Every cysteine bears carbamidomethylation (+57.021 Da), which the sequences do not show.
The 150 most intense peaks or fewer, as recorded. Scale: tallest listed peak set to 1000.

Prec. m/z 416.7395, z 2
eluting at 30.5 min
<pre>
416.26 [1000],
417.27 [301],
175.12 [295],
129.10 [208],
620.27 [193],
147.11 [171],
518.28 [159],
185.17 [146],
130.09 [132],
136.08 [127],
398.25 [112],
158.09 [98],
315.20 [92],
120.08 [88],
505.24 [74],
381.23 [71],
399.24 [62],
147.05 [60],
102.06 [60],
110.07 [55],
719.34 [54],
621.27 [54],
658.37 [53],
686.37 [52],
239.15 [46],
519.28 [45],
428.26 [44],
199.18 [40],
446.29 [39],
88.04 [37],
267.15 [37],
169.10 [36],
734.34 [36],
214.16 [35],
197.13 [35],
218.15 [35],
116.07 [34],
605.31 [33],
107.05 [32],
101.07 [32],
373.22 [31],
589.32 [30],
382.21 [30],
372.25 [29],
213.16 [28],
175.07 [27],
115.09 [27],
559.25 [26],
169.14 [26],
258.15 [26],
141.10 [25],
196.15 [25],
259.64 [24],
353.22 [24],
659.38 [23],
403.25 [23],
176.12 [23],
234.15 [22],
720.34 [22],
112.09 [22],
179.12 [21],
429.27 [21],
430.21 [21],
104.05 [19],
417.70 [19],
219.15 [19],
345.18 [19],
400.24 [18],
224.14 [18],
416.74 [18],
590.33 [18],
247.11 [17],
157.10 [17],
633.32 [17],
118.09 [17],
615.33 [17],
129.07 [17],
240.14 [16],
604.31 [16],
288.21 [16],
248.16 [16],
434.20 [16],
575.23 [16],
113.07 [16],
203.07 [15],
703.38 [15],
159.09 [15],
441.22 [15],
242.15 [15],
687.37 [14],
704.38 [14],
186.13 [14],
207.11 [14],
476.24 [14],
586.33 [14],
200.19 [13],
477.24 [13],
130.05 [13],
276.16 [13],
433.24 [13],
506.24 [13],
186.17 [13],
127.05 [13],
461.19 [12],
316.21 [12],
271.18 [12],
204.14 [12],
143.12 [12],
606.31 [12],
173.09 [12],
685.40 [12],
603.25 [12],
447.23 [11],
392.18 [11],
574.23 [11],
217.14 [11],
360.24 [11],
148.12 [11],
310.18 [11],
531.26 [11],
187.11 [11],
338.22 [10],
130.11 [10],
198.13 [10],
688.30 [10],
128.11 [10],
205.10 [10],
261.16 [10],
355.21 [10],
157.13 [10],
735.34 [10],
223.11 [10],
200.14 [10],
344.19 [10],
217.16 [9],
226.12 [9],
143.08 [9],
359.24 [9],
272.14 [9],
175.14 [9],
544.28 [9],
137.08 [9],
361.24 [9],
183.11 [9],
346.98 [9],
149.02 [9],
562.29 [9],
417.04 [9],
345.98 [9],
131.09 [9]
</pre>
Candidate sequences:
1) FVRDPAK [0.98]
Mods: none
Formula: C38H61N11O10
Theoretical neutral mass: 831.4603 Da
Error: +5.0 ppm
Intensity explained: 21%
Bond coverage: 6 of 6
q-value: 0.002
Source protein: NAD(P)-binding domain-containing protein (A0A8R2R8H8)
Location: 31-37
Protein's organism: Bombyx mori
Stretches of unproven order: none
Fragment assignments: immonium D at 88.04; immonium R-NH3 at 112.09; immonium F at 120.08; y1-H2O at 129.10; y1-NH3 at 130.09; y1-H2O iso1 at 130.11; y1-NH3 iso1 at 131.09; y1 at 147.11; y1 iso1 at 148.12; y2-H2O at 200.14; y2 at 218.15; b4²⁺ at 259.64; y3 at 315.20; y3 iso1 at 316.21; b3 at 403.25; prec²⁺ at 416.74; b4 at 518.28; b4 iso1 at 519.28; y5 at 586.33; b5 at 615.33; a6 at 658.37; y6 at 685.40; b6 at 686.37; b6 iso1 at 687.37

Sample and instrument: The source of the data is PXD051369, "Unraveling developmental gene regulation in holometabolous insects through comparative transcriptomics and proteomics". Sample species: Bombyx mori. Sample details: material: whole animal; time: egg, freshly laid (white); stage: egg. Proteolysis was carried out with trypsin. The instrument was Orbitrap Exploris 480, and the fragmentation method was HCD.